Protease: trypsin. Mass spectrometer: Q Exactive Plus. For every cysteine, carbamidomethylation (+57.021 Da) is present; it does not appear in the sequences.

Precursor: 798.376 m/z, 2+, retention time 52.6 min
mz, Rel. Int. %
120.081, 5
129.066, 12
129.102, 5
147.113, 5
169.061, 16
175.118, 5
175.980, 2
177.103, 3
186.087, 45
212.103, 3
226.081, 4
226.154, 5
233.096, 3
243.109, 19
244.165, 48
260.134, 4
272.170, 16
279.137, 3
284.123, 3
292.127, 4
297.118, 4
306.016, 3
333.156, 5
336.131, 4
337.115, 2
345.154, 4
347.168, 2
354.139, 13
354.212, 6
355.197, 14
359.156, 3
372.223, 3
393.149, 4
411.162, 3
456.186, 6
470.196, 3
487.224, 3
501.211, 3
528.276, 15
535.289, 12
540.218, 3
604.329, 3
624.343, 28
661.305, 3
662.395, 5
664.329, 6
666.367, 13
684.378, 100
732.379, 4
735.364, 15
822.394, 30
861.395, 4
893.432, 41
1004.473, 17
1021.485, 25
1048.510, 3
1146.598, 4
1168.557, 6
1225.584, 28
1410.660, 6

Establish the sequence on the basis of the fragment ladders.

The precursor at m/z 798.376 with charge 2+ has a neutral mass of 1594.737 Da.

Reading from the C-terminal end, the y series starts at water plus a proton (19.018):
y1 147.113: +128.095 = K
y2 244.165: +97.052 = P
y3 372.223: +128.058 = Q
y4 535.289: +163.066 = Y
y5 664.329: +129.040 = E
y6 735.364: +71.035 = A
y7 822.394: +87.030 = S
y8 893.432: +71.038 = A
y9 1021.485: +128.053 = Q
y10 1168.557: +147.072 = F
y11 1225.584: +57.027 = G
y13 1410.660: +185.076 = possibly A + N, or G + Q
What is left from the last y ion to MH+: 185.08 = possibly A + N, or G + Q

The b series goes from the N-terminus, and its starting value is a proton (1.007):
b2 186.087: +185.080 = possibly A + N, or G + Q
b3 243.109: +57.022 = G
b? 861.395: +618.286 = residues not identified by this step

b 243.109 plus y 1225.584 differs from the neutral mass plus two protons by 128.06 = Q

Combined: <gap 185.080>GQGFQASAEYQPK. These steps give only the mass of each gap.

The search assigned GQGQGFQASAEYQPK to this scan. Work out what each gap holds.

185.080 = GQ (calculated 185.080)
Whole peptide: calculated 1594.738 Da, measured 1594.737.

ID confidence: 99%
Explained peaks:
mz,ion
120.081,imm. F
129.102,y1-H2O
147.113,y1
169.061,b2-NH3
186.087,b2
226.081,b3-NH3
226.154,y2-H2O
243.109,b3
244.165,y2
292.127,int. YQ
333.156,int. QGF
347.168,int. FQA
354.139,b4-NH3
354.212,y3-H2O
355.197,y3-NH3
359.156,int. ASAE
372.223,y3
411.162,b5-NH3
535.289,y4
664.329,y5
735.364,y6
822.394,y7
861.395,b9
893.432,y8
1004.473,y9-NH3
1021.485,y9
1168.557,y10
1225.584,y11
1410.660,y13